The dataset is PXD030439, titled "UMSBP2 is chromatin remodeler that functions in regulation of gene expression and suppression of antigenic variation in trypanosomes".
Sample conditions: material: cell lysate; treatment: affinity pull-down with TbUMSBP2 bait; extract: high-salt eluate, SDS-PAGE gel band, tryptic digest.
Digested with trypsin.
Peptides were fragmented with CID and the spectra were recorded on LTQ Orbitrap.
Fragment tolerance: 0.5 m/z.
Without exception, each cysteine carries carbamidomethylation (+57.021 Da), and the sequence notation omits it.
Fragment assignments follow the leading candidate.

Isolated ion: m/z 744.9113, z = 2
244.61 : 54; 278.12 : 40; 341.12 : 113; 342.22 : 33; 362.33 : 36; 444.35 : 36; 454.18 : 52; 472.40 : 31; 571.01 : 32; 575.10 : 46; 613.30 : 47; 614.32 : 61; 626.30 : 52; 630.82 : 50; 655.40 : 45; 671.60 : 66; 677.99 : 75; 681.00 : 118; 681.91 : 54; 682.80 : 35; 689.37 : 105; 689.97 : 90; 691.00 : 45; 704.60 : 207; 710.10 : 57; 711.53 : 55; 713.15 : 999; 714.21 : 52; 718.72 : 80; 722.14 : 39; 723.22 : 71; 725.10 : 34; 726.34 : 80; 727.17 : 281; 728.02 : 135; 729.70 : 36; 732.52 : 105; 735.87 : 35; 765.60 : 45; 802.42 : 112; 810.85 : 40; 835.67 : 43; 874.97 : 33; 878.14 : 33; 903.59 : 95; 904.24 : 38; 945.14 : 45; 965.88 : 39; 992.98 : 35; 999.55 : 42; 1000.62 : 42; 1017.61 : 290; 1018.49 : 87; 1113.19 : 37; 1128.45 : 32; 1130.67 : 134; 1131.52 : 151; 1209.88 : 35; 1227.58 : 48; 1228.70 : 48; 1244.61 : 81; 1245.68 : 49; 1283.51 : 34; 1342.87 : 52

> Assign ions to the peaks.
[(689.37, "y6"), (802.42, "y7 +I"), (903.59, "y8 +T"), (1017.61, "y9 +N"), (1130.67, "y10 +I"), (1244.61, "y11 +N"), (472.40, "b4"), (1128.45, "b10"), (1342.87, "b12 +IT"), (999.55, "y9-H2O"), (1000.62, "y9-NH3"), (1227.58, "y11-NH3"), (341.12, "b3-H2O"), (454.18, "b4-H2O"), (444.35, "a4"), (735.87, "p-H2O++"), (1018.49, "y9 M+1"), (1245.68, "y11 M+1")]

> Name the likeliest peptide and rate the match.
M[Oxidation]PNINTINTLITK - secure